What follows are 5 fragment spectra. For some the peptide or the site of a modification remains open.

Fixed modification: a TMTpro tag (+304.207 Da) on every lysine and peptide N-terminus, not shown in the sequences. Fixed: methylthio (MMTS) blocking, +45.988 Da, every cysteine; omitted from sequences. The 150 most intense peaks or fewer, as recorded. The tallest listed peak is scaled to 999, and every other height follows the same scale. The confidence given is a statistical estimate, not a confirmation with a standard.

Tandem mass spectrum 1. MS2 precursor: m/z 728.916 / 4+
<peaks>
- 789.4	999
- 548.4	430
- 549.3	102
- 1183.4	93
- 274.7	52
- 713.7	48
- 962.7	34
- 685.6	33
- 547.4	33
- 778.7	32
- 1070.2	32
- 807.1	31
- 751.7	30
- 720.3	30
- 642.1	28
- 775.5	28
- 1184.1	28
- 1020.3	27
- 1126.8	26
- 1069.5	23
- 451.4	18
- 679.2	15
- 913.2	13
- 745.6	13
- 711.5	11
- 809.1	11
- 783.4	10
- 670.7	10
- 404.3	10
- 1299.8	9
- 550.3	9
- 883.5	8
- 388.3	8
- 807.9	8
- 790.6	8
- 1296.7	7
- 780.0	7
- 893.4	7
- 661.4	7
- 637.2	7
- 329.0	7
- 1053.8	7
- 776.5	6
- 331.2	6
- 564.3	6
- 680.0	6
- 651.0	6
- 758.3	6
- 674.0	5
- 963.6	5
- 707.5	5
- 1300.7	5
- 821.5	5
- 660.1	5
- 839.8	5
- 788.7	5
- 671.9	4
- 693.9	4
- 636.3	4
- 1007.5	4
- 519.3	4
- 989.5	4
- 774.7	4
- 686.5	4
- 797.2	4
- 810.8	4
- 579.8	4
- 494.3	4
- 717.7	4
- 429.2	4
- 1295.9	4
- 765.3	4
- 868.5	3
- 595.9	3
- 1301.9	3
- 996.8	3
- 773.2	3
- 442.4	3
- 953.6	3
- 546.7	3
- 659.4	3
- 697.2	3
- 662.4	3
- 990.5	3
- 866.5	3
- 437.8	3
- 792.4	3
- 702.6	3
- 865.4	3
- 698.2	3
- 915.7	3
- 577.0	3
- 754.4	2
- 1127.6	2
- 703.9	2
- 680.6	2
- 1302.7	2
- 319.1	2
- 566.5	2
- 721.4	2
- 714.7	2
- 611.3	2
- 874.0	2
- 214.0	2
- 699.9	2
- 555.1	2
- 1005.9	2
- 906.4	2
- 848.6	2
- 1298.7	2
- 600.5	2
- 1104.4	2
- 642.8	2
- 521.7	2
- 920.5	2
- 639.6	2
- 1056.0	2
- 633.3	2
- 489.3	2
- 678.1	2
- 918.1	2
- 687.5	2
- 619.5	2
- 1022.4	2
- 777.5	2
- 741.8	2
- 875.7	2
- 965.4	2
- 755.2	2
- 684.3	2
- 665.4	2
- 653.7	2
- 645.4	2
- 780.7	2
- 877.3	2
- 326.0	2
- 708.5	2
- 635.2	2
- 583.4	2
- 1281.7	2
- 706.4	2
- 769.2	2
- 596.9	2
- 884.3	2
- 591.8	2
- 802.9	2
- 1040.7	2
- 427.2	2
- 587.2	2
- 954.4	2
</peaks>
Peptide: ISMPGFKGEGPDVDVNLPK, probability 0.99
Elemental formula: C113[13C]21H217N25[15N]6O37S | Monoisotopic mass: 2911.6299 Da
Labelled peaks: y2²⁺ 274.7 | y2 548.4 | y2 M+1 549.3 | y9-H2O²⁺ 642.1 | b7²⁺ 685.6 | y4 775.5 | y4 M+1 776.5 | b9²⁺ 778.7 | b17³⁺ 789.4 | b10²⁺ 807.1 | b13²⁺ 962.7 | b14²⁺ 1020.3 | b15²⁺ 1069.5 | b16²⁺ 1126.8 | b17²⁺ 1183.4

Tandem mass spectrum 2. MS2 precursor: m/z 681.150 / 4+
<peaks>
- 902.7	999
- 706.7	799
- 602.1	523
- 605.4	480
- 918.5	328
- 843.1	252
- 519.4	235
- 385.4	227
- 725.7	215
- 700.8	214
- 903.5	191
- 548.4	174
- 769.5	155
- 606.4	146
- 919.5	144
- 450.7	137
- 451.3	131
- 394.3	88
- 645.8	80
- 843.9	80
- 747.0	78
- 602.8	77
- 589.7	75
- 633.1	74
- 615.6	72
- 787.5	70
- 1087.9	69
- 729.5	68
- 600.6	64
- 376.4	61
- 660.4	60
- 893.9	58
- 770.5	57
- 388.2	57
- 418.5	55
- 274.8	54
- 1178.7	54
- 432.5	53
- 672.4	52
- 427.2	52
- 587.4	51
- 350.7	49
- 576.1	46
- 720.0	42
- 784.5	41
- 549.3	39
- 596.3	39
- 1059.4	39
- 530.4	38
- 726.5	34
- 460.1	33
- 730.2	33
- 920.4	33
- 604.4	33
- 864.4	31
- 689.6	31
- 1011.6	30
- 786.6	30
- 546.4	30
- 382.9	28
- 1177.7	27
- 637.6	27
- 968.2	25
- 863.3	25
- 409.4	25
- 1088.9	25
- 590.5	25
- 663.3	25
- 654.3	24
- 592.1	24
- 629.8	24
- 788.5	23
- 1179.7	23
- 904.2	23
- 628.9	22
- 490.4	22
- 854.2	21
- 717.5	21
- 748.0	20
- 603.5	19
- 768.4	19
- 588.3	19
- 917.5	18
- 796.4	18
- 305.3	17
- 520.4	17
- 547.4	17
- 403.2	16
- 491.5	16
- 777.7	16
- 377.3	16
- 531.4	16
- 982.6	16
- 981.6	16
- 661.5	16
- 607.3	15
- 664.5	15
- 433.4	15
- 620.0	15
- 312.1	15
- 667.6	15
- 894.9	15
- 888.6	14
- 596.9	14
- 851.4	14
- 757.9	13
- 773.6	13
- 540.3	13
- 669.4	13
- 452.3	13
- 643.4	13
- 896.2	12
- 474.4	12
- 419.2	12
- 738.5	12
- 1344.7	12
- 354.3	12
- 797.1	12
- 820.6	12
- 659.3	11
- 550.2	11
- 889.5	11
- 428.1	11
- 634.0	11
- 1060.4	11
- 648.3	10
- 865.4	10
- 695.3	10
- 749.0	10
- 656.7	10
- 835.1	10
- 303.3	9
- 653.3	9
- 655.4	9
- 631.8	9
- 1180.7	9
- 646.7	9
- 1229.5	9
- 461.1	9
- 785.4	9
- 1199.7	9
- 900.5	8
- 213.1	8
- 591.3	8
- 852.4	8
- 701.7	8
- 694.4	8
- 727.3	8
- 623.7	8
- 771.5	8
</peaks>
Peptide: APNISMPDVDLNLKGPK, probability 0.99
Elemental formula: C103[13C]21H208N24[15N]6O34S | Monoisotopic mass: 2720.5717 Da
Labelled peaks: b5²⁺ 394.3 | y1 451.3 | y1 M+1 452.3 | y4²⁺ 519.4 | y2 548.4 | y2 M+1 549.3 | y11³⁺ 602.1 | y3 605.4 | y3 M+1 606.4 | y12³⁺ 645.8 | b11²⁺ 729.5 | y8²⁺ 747.0 | b5-H2O 769.5 | b5 787.5 | b5 M+1 788.5 | b13²⁺ 843.1 | y10²⁺ 854.2 | y11²⁺ 902.7 | b6 918.5 | b6 M+1 919.5 | y12²⁺ 968.2 | y13²⁺ 1011.6

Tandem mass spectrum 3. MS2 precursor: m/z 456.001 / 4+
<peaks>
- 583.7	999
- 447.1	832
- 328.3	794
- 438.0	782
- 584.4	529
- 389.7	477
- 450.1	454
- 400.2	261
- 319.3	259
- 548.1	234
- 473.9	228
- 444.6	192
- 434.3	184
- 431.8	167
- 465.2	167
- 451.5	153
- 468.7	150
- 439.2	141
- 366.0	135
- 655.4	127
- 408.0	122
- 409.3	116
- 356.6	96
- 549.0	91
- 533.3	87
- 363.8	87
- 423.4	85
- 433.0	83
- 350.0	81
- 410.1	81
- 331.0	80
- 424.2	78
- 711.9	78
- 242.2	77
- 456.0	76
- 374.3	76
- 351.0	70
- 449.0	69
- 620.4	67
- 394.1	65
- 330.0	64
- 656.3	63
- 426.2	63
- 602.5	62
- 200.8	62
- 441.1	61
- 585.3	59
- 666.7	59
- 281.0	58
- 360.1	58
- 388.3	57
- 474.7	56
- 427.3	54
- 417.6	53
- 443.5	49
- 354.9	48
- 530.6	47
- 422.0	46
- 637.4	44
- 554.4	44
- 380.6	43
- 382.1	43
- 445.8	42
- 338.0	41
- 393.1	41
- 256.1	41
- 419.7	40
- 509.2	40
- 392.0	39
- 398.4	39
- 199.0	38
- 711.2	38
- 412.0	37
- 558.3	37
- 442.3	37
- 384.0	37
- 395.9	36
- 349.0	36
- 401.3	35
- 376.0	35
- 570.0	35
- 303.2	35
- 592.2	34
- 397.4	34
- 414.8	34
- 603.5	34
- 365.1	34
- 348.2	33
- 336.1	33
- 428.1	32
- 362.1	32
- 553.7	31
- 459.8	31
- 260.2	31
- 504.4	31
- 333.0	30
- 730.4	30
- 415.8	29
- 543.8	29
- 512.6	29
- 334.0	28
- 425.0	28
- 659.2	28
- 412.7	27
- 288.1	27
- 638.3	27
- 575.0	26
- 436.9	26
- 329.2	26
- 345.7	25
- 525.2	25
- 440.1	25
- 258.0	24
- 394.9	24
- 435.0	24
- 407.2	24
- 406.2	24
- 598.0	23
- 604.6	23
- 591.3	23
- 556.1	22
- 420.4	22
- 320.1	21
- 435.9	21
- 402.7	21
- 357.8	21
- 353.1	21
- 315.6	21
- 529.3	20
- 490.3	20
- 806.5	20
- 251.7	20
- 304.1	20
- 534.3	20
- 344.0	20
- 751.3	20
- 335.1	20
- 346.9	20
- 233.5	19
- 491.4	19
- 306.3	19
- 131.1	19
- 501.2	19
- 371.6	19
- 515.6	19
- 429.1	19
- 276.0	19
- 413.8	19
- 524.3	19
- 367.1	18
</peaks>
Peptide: GQGASRPHAPGTPAGR, probability 0.95
Elemental formula: C70[13C]7H126N26[15N]2O23 | Monoisotopic mass: 1819.9726 Da
Labelled peaks: y3 303.2 | y7²⁺ 328.3 | y8²⁺ 363.8 | b8³⁺ 366.0 | b9³⁺ 389.7 | y4 400.2 | y4 M+1 401.3 | y9-H2O²⁺ 423.4 | y14³⁺ 444.6 | parent-H2O⁴⁺ 451.5 | b2 490.3 | y6 558.3 | b9²⁺ 583.7 | y7 655.4 | y7 M+1 656.3

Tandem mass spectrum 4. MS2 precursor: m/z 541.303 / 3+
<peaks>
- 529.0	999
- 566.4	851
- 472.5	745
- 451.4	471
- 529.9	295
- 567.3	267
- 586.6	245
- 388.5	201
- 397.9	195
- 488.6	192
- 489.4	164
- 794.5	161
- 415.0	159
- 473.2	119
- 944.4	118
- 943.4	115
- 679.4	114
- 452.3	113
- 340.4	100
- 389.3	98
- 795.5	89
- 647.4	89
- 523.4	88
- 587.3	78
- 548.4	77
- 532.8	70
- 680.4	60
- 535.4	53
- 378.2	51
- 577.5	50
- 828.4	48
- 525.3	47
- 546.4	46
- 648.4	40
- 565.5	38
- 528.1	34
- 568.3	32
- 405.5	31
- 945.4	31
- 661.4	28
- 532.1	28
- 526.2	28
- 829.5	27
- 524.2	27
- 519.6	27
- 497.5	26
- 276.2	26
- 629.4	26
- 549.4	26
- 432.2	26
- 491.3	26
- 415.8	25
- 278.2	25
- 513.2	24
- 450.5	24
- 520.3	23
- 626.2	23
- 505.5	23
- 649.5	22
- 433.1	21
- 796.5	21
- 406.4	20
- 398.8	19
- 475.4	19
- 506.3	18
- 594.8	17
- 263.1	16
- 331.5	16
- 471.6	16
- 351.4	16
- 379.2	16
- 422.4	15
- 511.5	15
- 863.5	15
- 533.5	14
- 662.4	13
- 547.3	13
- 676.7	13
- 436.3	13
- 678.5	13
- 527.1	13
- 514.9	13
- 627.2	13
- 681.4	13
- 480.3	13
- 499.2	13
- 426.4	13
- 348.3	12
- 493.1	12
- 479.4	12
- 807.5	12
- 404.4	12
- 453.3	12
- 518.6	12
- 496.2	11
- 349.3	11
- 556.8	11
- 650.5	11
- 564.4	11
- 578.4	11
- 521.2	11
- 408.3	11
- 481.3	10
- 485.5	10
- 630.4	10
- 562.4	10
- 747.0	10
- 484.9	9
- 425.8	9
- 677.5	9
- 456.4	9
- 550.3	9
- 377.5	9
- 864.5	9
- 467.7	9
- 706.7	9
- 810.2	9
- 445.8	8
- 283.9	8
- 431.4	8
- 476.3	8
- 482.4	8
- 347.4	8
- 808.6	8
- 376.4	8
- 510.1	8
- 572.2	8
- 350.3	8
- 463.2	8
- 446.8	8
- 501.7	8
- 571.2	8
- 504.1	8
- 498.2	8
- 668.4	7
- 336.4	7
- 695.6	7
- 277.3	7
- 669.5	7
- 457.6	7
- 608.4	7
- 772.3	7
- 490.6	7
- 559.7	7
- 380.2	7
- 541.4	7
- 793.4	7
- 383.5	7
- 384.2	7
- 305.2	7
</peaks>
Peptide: GLATFCLDK, probability 0.95
Elemental formula: C60[13C]14H122N12[15N]4O19S2 | Monoisotopic mass: 1620.8865 Da
Labelled peaks: y3²⁺ 340.4 | b5²⁺ 397.9 | y4²⁺ 415.0 | y1 451.4 | y1 M+1 452.3 | b6²⁺ 472.5 | y5²⁺ 488.6 | b7²⁺ 529.0 | b3 546.4 | b3 M+1 547.3 | y2-H2O 548.4 | y2 566.4 | y2 M+1 567.3 | b8²⁺ 586.6 | b4-H2O 629.4 | b4-H2O M+1 630.4 | b4 647.4 | b4 M+1 648.4 | y3-H2O 661.4 | y3-H2O M+1 662.4 | y3 679.4 | y3 M+1 680.4 | b5 794.5 | b5 M+1 795.5 | y4 828.4 | y4 M+1 829.5 | b6 943.4

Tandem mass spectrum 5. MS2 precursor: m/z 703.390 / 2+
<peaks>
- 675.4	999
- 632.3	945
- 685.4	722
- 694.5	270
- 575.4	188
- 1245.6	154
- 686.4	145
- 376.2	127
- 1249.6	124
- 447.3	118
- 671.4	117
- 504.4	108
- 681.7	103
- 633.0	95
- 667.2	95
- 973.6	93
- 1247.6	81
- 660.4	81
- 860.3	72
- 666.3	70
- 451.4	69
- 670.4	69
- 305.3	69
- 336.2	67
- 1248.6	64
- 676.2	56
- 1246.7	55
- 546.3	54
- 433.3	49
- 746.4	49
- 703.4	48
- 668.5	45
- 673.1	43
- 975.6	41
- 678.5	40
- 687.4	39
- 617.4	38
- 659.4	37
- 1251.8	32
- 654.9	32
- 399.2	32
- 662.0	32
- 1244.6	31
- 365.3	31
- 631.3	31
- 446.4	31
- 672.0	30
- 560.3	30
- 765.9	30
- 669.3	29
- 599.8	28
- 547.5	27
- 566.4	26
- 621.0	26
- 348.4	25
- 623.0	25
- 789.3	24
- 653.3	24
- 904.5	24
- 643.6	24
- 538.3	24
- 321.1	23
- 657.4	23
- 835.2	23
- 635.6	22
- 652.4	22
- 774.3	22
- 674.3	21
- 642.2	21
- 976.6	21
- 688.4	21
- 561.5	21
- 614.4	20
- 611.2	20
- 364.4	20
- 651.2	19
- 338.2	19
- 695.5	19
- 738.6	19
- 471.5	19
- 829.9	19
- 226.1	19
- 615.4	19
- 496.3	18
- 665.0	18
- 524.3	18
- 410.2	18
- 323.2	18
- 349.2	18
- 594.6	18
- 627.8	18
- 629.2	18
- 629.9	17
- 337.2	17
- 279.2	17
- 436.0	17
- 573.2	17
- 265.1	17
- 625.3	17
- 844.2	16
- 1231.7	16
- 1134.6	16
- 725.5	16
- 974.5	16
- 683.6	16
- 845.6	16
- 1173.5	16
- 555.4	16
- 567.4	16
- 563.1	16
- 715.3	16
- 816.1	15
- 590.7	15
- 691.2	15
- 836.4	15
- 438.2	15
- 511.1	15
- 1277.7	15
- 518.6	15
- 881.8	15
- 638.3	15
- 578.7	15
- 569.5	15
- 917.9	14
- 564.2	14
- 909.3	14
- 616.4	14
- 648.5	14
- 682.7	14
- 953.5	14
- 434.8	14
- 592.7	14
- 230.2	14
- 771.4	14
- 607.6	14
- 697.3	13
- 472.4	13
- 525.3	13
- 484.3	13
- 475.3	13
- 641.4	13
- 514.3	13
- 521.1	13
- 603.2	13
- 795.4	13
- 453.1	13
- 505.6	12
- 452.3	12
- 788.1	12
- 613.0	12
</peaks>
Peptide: QLAEGTAQQR, probability 0.80; else other, probability 0.20
Labelled peaks: b1 433.3 | b2 546.3 | b3 617.4 | y6 660.4 | parent-H2O²⁺ 694.5 | b4 746.4 | y8 860.3 | b6 904.5 | y9 973.6 | y9 M+1 974.5 | b7 975.6 | b7 M+1 976.6

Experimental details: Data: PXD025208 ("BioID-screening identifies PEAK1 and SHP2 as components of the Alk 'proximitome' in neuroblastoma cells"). The biological source of the sample is Homo sapiens. The study used BioID proximity labelling to identify proteins near the receptor tyrosine kinase ALK in neuroblastoma cells. Cells expressing inducible ALK-BirA* fusions were stimulated with ALKAL ligands with or without the ALK inhibitor lorlatinib. Biotinylated proteins were pulled down and quantified by TMT multiplexing. Streptavidin pull-down of biotinylated proteins, on-bead LysC/trypsin digestion, TMTpro 16-plex labelling, high-pH reversed-phase fractionation into 5 fractions; nanoLC C18 on Orbitrap Fusion Lumos, SPS-MS3 reporter quantitation. Recorded for this sample: strain: neuroblastoma cell line expressing inducible ALK-BirA*; material: cells; extract: streptavidin pull-down of biotinylated proteins. The protease used was trypsin. These are CID spectra acquired on Orbitrap Fusion Lumos. Fragment masses are of low resolution, good to about 0.5 m/z.